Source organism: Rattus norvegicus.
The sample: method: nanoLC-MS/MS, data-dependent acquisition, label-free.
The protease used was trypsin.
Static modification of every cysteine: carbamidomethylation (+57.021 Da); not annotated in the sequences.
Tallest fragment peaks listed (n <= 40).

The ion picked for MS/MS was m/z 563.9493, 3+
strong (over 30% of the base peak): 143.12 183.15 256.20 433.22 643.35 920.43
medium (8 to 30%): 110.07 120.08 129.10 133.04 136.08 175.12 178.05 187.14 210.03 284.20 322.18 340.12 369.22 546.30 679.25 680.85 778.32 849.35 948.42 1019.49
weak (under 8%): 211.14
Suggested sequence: GICPNDVAVVPISGNR plus a sodium ion in place of a proton (+21.982 Da), site not determined
ID confidence: 90%
Also possible: none in contention
Precursor neutral mass: 1688.826 Da
Assignments:
ion	m/z
y6	643.35
a2	143.12
y4	433.22
PI-CO internal	183.15
a9	920.43
b8	849.35
b6	679.25
y6++	322.18
b9	948.42
y1	175.12
y5	546.30
imm(C(cam))	133.04
b7	778.32
PI internal	211.14